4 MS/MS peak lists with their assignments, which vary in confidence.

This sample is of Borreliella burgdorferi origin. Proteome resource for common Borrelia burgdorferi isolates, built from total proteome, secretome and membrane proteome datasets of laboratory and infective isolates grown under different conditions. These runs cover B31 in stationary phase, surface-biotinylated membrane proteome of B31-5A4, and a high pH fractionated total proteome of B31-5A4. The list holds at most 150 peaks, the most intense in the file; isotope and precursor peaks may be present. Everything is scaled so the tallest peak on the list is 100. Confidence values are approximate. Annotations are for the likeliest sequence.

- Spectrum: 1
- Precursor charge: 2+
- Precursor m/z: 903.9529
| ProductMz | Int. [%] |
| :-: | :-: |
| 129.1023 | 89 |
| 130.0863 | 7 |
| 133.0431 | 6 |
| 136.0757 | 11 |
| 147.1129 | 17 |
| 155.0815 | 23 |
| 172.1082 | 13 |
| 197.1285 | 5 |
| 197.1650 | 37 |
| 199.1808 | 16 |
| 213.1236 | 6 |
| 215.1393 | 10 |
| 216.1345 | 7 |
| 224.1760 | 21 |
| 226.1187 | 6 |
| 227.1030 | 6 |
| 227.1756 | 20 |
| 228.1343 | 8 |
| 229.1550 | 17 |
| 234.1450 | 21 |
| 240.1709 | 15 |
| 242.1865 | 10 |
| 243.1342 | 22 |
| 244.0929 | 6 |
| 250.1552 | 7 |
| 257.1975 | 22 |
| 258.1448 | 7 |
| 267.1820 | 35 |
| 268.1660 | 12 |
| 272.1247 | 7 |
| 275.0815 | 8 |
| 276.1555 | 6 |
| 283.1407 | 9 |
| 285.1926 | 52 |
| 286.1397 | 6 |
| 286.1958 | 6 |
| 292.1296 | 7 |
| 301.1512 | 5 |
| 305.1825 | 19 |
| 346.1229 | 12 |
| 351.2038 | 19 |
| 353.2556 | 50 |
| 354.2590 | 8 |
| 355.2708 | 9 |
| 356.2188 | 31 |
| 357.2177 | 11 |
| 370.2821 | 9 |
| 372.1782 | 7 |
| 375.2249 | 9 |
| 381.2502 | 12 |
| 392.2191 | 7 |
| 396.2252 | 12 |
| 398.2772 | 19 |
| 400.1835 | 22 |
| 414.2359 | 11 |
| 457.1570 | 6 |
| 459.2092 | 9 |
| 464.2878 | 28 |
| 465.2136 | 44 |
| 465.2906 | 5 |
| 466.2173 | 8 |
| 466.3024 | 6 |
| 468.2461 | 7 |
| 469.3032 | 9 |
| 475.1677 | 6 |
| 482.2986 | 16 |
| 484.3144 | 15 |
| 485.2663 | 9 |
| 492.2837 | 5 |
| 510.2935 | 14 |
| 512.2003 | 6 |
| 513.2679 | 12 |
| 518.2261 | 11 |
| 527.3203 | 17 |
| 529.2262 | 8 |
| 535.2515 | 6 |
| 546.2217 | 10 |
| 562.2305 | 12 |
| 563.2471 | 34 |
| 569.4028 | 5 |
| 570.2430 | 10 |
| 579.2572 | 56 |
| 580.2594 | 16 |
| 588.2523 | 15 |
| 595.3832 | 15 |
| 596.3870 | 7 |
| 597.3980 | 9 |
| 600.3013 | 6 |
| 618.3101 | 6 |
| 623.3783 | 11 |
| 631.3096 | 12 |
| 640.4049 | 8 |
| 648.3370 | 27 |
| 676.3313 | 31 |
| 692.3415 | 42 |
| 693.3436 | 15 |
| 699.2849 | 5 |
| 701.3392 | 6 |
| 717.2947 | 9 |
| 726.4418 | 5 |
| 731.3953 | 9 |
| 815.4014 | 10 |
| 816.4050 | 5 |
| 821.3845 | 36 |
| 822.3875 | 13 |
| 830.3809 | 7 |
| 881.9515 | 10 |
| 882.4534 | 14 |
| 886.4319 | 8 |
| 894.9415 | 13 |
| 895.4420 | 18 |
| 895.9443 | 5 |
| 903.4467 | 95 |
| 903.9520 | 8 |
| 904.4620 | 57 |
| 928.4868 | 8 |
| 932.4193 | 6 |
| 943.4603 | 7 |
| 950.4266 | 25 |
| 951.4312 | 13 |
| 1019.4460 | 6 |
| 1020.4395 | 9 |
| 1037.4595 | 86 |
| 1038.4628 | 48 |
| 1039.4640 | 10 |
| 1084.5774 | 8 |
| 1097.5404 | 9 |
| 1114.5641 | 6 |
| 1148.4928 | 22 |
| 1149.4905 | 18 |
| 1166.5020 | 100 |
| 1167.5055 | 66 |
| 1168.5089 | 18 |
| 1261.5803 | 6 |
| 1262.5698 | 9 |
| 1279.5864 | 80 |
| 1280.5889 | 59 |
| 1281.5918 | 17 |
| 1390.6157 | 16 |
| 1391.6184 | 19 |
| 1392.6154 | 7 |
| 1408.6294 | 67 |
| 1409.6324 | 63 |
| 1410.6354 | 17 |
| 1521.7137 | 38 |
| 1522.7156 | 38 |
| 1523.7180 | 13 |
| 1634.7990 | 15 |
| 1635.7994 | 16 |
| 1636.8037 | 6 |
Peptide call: no peptide assigned
Precursor neutral mass: 1805.891 Da

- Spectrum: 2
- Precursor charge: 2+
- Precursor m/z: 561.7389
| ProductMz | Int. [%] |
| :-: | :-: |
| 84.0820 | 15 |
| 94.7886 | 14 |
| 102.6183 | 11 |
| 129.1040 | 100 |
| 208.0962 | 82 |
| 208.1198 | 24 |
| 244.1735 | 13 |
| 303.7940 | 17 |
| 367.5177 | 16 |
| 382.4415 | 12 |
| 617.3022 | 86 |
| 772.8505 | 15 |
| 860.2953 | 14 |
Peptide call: no peptide assigned
Precursor neutral mass: 1121.463 Da

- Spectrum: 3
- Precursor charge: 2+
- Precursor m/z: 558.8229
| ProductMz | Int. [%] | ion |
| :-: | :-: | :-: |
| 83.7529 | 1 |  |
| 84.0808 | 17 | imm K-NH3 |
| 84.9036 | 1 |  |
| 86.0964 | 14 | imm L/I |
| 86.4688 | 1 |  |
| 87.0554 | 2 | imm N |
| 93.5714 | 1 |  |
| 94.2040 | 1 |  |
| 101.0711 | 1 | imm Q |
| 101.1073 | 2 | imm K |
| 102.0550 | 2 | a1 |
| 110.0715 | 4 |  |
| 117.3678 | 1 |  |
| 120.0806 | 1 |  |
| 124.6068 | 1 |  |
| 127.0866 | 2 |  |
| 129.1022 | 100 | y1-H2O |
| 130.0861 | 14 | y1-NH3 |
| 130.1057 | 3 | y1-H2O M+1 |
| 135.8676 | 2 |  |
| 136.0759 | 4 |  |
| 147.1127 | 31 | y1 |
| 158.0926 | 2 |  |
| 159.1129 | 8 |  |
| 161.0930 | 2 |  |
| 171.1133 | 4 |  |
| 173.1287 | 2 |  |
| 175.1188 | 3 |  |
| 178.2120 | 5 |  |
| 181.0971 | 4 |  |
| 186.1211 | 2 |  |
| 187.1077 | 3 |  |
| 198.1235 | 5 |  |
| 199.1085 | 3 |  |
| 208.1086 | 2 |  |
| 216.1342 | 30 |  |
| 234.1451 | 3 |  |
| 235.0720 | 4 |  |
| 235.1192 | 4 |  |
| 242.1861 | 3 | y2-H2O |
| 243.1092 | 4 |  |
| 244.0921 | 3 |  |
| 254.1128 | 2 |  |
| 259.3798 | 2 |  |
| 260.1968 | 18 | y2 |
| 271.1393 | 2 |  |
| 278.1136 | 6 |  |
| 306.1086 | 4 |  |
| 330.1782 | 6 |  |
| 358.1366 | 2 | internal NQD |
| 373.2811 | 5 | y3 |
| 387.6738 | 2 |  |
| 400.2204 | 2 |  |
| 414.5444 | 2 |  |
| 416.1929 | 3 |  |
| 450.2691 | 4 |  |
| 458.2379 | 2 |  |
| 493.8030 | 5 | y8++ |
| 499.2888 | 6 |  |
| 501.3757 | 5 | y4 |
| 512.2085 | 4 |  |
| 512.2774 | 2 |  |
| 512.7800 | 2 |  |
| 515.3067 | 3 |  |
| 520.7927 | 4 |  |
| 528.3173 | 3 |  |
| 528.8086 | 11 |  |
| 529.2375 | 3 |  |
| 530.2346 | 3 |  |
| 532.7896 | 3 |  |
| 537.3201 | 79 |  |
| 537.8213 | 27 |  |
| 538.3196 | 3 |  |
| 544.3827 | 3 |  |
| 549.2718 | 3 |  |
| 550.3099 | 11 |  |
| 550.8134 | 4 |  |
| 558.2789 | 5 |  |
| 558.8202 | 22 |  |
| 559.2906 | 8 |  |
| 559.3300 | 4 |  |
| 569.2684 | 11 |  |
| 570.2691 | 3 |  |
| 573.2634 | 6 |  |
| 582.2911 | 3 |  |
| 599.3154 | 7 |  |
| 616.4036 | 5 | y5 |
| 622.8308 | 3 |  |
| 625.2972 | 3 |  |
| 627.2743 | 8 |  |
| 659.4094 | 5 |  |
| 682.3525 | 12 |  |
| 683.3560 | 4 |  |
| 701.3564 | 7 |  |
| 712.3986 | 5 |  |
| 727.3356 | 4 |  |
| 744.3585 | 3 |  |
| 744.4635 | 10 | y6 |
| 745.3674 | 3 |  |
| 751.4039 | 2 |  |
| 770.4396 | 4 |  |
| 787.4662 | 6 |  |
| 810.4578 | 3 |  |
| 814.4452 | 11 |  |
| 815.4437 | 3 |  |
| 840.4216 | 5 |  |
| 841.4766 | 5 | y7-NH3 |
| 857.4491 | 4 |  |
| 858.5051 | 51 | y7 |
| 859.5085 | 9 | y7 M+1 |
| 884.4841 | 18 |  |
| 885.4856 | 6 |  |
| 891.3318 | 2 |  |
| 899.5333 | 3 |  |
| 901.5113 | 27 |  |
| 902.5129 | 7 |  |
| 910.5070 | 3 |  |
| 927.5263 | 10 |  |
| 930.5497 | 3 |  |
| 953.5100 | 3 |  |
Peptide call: [+42.0106]-SKNQDKIIK picked at isotope +1
Reliability: 90%
Lower-ranked matches: nothing close
Formula: C48H86N14O16; Calculated mass: 1114.6346 Da; Intensity explained: 35%; Precursor neutral mass: 1115.631 Da (M+1 peak)

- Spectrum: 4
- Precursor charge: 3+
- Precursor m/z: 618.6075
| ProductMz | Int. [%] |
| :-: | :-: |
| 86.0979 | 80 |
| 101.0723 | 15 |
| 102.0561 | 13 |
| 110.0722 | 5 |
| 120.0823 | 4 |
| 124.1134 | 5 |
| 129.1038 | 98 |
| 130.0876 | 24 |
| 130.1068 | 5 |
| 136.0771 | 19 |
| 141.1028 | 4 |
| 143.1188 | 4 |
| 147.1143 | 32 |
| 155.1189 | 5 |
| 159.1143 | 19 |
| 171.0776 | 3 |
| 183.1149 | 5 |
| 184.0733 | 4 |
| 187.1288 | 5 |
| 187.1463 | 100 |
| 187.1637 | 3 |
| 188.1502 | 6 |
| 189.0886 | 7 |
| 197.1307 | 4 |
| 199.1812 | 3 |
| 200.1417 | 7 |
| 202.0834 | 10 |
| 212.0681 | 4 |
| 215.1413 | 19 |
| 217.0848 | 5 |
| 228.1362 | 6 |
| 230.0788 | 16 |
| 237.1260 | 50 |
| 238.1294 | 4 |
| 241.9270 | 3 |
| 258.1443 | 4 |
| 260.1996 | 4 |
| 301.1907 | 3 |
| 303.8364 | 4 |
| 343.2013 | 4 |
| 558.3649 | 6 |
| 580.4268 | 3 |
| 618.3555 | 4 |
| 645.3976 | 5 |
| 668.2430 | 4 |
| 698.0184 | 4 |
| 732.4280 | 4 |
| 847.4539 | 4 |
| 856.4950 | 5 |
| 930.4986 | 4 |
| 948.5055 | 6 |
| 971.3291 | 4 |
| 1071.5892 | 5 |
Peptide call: no peptide assigned
Precursor neutral mass: 1852.801 Da